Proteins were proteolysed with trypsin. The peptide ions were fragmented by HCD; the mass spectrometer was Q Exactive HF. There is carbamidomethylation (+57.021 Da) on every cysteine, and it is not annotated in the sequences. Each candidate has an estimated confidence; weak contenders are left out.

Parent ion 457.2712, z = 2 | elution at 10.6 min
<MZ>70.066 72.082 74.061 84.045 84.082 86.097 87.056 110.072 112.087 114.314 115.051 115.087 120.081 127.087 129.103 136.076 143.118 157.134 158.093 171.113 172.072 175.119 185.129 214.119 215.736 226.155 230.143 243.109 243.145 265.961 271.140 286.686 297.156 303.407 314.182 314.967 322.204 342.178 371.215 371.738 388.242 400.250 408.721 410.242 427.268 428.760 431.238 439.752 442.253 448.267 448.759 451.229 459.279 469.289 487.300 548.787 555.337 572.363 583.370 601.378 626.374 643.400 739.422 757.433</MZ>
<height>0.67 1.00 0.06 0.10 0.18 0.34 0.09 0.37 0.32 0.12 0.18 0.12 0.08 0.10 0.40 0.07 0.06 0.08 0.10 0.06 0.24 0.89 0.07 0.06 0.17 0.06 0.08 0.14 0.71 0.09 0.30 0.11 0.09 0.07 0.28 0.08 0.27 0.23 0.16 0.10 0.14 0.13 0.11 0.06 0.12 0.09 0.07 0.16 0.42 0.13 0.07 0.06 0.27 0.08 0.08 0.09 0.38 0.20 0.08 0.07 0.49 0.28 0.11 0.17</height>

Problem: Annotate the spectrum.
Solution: 175.12 is y1, 388.24 is y3, 459.28 is y4, 572.36 is y5, 286.69 is y5^2, 643.40 is y6, 322.20 is y6^2, 371.74 is y7^2, 400.25 is y8^2, 428.76 is y9^2, 115.05 is b2, 172.07 is b3, 271.14 is b4, 342.18 is b5, 739.42 is b9, 158.09 is y1-NH3, 371.22 is y3-NH3, 442.25 is y4-NH3, 555.34 is y5-NH3, 626.37 is y6-NH3, 87.06 is a2, 243.15 is a4, 314.18 is a5, 448.27 is p-H2O^2, 448.76 is p-NH3^2, 143.12 is int. VA-CO, 157.13 is int. AL-CO, 171.11 is int. VA, 185.13 is int. AL, 214.12 is int. GGV, 72.08 is immonium V, 86.10 is immonium L/I, 112.09 is immonium R-NH3

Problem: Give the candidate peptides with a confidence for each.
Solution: GGGVALAGRR (confidence 0.99)